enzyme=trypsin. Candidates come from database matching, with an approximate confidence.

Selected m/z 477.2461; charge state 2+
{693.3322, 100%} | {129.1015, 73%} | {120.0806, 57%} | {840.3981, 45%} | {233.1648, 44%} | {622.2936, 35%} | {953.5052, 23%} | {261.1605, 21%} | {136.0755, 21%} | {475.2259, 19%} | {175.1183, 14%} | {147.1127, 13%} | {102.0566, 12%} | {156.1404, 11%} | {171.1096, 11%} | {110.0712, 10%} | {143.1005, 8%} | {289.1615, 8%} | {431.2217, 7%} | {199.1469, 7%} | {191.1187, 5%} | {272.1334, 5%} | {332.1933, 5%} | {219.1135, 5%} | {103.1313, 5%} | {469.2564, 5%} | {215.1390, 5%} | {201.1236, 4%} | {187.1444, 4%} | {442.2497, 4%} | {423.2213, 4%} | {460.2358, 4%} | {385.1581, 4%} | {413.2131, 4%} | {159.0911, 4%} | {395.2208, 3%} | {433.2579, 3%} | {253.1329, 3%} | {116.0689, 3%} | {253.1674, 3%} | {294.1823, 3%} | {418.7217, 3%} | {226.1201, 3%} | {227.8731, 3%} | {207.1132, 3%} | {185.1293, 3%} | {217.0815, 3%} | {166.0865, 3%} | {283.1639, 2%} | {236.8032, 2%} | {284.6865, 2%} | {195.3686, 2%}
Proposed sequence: IFAFGENR
Certainty: confident
PTMs: none
Monoisotopic mass: 952.4767 Da
Matched intensity: 56%
Bond coverage: 6 of 7
Measured neutral mass: 952.478 Da
Order not fixed by the main ion series: G5-E6
Explained peaks: 693.3322 y6 | 120.0806 imm. F | 840.3981 y7 | 233.1648 a2 | 622.2936 y5 | 261.1605 b2 | 475.2259 y4 | 175.1183 y1 | 289.1615 y2 | 191.1187 internal-FA-CO | 272.1334 y2-NH3 | 332.1933 b3 | 219.1135 internal-FA